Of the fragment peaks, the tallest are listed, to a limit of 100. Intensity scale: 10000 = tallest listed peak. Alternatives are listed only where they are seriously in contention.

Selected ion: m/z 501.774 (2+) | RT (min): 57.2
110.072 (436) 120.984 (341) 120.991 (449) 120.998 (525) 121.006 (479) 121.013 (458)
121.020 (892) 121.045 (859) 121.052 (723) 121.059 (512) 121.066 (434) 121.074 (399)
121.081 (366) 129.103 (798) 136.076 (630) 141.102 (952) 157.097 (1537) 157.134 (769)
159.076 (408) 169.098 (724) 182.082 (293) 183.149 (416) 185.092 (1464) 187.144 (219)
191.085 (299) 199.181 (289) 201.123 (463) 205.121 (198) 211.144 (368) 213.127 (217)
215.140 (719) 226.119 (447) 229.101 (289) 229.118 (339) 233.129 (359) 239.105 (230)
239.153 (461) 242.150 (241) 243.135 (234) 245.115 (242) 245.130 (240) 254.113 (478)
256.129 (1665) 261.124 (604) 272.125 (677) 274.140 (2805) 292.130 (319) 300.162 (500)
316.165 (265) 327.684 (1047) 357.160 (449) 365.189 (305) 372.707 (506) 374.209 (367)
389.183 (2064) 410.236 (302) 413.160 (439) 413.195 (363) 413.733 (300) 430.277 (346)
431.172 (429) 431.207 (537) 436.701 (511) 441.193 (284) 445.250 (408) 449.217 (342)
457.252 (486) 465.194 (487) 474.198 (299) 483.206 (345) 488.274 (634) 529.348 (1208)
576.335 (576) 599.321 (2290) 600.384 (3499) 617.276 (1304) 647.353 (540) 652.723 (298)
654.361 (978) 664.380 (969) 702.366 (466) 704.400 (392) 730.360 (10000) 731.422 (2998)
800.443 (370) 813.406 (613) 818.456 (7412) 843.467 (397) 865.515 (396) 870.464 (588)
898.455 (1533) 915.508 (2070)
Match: SPSMAVRIAA 0.99
Modified residues: none
Monoisotopic mass: 1001.5328 Da
Backbone bonds with an ion: 8 of 9
Protein: MMS19 nucleotide excision repair protein homolog (MMS19, Q96T76)
Position in protein: 965-974
Protein's organism: Homo sapiens
Stretches of unproven order: I8-A9
Fragment matches: {"y8": 818.456, "y6": 600.384, "y7": 731.422, "y9": 915.508, "SMAV internal": 389.183, "a2": 157.097, "b2": 185.092, "y5": 529.348, "b3": 272.125, "b9++": 457.252, "b3-H2O": 254.113, "y8-H2O": 800.443, "y4": 430.277, "b7++": 365.189, "b5": 474.198}

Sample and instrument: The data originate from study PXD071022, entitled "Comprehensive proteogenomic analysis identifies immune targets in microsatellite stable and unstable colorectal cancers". The sample under study is from Homo sapiens. Sample details: material: primary tumor tissue (large intestine); clinical group: mucinous adenocarcinoma; extract: HLA class I peptides (W6/32 immunoprecipitation). Enzyme: none (no digestion step). Which instrument? Orbitrap Ascend.